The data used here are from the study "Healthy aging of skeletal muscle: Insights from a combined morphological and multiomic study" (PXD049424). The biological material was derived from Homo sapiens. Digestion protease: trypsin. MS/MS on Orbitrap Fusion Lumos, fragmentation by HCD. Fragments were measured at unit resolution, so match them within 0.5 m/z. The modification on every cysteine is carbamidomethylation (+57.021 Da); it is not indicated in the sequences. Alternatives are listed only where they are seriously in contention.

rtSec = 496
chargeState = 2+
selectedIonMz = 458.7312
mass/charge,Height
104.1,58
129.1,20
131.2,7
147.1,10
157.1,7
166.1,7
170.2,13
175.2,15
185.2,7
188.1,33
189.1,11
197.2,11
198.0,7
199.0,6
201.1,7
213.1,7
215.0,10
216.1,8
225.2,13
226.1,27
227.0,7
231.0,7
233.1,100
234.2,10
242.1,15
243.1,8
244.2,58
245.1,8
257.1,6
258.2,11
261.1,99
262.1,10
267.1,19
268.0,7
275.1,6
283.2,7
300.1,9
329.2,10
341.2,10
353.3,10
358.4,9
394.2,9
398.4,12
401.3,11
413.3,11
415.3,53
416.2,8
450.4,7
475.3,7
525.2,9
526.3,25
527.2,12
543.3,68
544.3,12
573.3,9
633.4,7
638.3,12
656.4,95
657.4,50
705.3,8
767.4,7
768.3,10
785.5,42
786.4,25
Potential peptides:
1. MEIQGNPK, probability 99%
Elemental formula: C38H65N11O13S
Calculated monoisotopic mass: 915.4484 Da
Matched intensity: 58%
Cleavages seen: 7 of 7
From protein: Myosin-binding protein H (MYBPH, Q13203)
Location: 420-427
Measured neutral mass: 915.448 Da
Order not fixed by the main ion series: none
Ion assignments:
ion	m/z
y1	147.1
y2	244.2
y3	358.4
y4	415.3
y5	543.3
y6	656.4
y7	785.5
b2	261.1
y1-H2O	129.1
y2-H2O	226.1
y5-NH3	526.3
y7-H2O	767.4
a2	233.1
y4 13C	416.2
y5 13C	544.3
y6 13C	657.4
y7 13C	786.4